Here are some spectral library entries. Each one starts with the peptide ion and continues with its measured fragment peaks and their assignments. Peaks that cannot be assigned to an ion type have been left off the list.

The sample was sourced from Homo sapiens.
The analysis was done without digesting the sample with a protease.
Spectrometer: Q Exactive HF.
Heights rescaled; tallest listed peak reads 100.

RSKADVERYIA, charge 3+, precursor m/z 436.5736
136.076:5 "Y immonium"
187.072:1 "internal AD"
203.140:1 "y2"
213.627:2 "b4-NH3(2+)"
244.141:2 "b2"
270.649:1 "b5-H2O(2+)"
372.237:8 "b3"
385.220:1 "internal VER"
415.279:7 "a4"
425.263:8 "b4-H2O"
443.274:12 "b4"
462.755:2 "b8-H2O(2+)"
522.305:6 "y4"
558.301:35 "b5"
629.374:17 "a6"
633.337:3 "y5-H2O"
651.348:30 "y5"
657.369:4 "b6"
750.417:25 "y6"
865.444:16 "y7"
914.519:3 "a8"
925.481:8 "b8-NH3"
936.481:4 "y8"
942.513:77 "b8"
1077.582:63 "a9"
1105.578:73 "b9"
1190.667:100 "a10"
1200.657:2 "b10-H2O"
1218.662:27 "b10"
1307.709:94 "precursor"
How sure: firm

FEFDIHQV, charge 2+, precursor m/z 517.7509
102.055:6 "E immonium"
110.072:7 "H immonium"
118.087:5 "y1"
120.081:100 "F immonium"
229.119:12 "y2-NH3"
249.124:89 "a2"
277.119:50 "b2"
383.205:29 "y3"
496.289:21 "y4"
513.247:23 "internal FDIH"
611.317:18 "y5"
741.359:6 "y6-NH3"
758.386:94 "y6"
869.418:11 "y7-H2O"
887.428:33 "y7"
How sure: firm

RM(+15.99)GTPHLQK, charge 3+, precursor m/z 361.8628
110.072:31 "H immonium"
129.102:88 "y1-H2O"
147.113:26 "y1"
240.146:26 "b2-CH4SO"
257.161:12 "y2-H2O"
258.145:23 "y2-NH3"
275.172:13 "y2"
297.168:18 "b3-CH4SO"
304.145:7 "b2"
348.204:8 "internal PHL"
388.257:32 "y3"
398.216:63 "b4-CH4SO"
434.219:30 "a4"
444.203:15 "b4-H2O"
462.214:89 "b4"
525.316:42 "y4"
622.370:58 "y5"
632.328:100 "b6-CH4SO"
668.331:62 "a6"
696.327:81 "b6"
745.415:17 "b7-CH4SO"
809.409:6 "b7"
873.470:15 "b8-CH4SO"
937.469:6 "b8"
1083.574:23 "precursor"
How sure: firm